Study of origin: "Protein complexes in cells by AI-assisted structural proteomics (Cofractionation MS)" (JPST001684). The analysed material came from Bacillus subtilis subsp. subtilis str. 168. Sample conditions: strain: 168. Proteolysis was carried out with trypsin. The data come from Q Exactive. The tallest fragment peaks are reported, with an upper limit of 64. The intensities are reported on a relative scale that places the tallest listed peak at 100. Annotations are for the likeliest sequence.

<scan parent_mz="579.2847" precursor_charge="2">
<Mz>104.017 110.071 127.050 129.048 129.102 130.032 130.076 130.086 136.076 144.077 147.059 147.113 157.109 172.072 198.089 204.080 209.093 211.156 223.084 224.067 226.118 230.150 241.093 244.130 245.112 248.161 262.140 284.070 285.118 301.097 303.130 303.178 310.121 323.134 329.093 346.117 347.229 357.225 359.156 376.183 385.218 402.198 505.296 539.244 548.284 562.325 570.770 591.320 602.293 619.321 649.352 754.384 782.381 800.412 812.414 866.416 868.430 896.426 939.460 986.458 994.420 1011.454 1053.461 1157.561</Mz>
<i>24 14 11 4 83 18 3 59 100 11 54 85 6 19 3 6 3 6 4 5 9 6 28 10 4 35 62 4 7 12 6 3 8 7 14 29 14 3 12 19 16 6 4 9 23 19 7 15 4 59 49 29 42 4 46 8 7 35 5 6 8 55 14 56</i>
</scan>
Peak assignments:
129.10	y(1)-H2O
130.09	y(1)-NH3
136.08	imm Y
147.11	y(1)
244.13	y(2)-H2O
245.11	y(2)-NH3
262.14	y(2)
357.23	a(3)
359.16	y(3)-NH3
376.18	y(3)
385.22	b(3)
539.24	y(4)
548.28	b(4)
570.77	prec-NH3 2+
602.29	b(5)-NH3
619.32	b(5)
754.38	a(6)
782.38	b(6)
868.43	a(7)
896.43	b(7)
994.42	b(8)-NH3
1011.45	b(8)
1157.56	prec
Suggested sequence: RVEYAYNDK (confidence 0.99)
PTMs: none | Chemical formula: C51H76N14O17 | Monoisotopic mass: 1156.5513 Da | Precursor mass error: +3.1 ppm | Bond coverage: 6 of 8 | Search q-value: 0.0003 | From protein: DNA gyrase subunit B (gyrB, P05652) | Residues: 545-553 | Neutral mass: 1156.555 Da | Order taken from the database: R1-E3